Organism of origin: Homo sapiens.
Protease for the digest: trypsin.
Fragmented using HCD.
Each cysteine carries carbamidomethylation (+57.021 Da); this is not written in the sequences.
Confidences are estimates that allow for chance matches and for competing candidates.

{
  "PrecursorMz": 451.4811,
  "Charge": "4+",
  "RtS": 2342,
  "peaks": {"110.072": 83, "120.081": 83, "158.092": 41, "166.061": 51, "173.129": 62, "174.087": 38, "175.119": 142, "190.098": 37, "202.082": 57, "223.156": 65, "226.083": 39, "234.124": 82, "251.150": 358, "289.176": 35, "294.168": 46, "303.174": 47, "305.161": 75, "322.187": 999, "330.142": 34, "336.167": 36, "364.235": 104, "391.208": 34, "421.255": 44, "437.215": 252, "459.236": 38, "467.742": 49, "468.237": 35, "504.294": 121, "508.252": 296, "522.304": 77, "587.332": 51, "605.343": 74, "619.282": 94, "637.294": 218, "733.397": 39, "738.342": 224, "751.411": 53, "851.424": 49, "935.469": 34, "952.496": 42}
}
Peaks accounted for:
y2: 322.187
b2: 251.150
y4: 508.252
y3: 437.215
y6: 738.342
y5: 637.294
y1: 175.119
b5-H2O: 504.294
b3: 364.235
y5-H2O: 619.282
H immonium: 110.072
F immonium: 120.081
b5: 522.304
y2-NH3: 305.161
b6-H2O: 605.343
a2: 223.156
internal NS: 202.082
b7: 751.411
y7: 851.424
b9-H2O²⁺: 467.742
b6-H2O²⁺: 303.174
b4: 421.255
y1-NH3: 158.092
b7-H2O: 733.397
internal NS-CO: 174.087
b9-NH3²⁺: 468.237
internal QNS: 330.142
Peptide call: LHLGTTQNSLTEADFR
Assignment confidence: very strong
Close rivals: nothing close
Modifications: none; Chemical formula: C77H123N23O27; Matched intensity: 86%; Bonds covered: 12 of 15; Protein: Vacuolar protein sorting-associated protein 4B (VPS4B, O75351); Order not shown by the fragments: L1-H2, T6-Q7, N8-S9